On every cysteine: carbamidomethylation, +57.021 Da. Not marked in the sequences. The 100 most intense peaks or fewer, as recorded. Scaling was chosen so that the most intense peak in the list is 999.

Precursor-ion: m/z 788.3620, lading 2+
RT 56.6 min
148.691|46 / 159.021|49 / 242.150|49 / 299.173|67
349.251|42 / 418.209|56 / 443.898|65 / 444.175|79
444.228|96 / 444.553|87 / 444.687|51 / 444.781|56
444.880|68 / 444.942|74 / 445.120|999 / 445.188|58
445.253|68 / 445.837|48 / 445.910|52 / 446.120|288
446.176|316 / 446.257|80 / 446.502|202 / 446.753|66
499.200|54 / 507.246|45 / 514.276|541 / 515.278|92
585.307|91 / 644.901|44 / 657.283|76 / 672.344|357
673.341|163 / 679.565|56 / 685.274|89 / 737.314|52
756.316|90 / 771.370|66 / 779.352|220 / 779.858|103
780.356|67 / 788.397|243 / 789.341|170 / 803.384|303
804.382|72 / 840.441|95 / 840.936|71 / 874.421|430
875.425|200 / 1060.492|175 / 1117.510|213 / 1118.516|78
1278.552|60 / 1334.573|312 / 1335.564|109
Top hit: QLGCGWAMSAPGNAR
Match confidence: high
Modified residues: only the fixed ones | Elemental formula: C65H102N22O20S2 | Monoisotopic mass: 1574.7082 Da | Precursor mass error: +0.8 ppm | Backbone bonds with an ion: 9 of 14 | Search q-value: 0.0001 | Protein: Scavenger receptor cysteine-rich domain-containing protein DMBT1 (DMBT1, Q9UGM3) | Protein's organism: Homo sapiens | Measured neutral mass: 1574.709 Da | Residues the ladder does not order: Q1-L2, P11-R15
Identified fragments: 242.150 -> b2+; 299.173 -> b3+; 499.200 -> b5-NH3+; 514.276 -> y5+; 515.278 -> y5+ 13C; 585.307 -> y6+; 672.344 -> y7+; 673.341 -> y7+ 13C; 685.274 -> b6-NH3+; 756.316 -> b7-NH3+; 779.352 -> precursor-H2O++; 779.858 -> precursor-H2O++ 13C; 780.356 -> precursor-H2O++ 13C2; 803.384 -> y8+; 804.382 -> y8+ 13C; 874.421 -> y9+; 875.425 -> y9+ 13C; 1060.492 -> y10+; 1117.510 -> y11+; 1118.516 -> y11+ 13C; 1334.573 -> y13+

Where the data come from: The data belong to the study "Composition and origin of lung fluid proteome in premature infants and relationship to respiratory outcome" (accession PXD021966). Organism of origin: Homo sapiens. Global proteomics of tracheal aspirate and plasma from intubated extremely premature infants with lung injury, to find the composition and origin of lung fluid proteins and candidate biomarkers of later respiratory outcome. This deposit contains tracheal aspirate and plasma runs from different infants. Peptides were produced with trypsin as the protease. Acquisition: HCD on Q Exactive.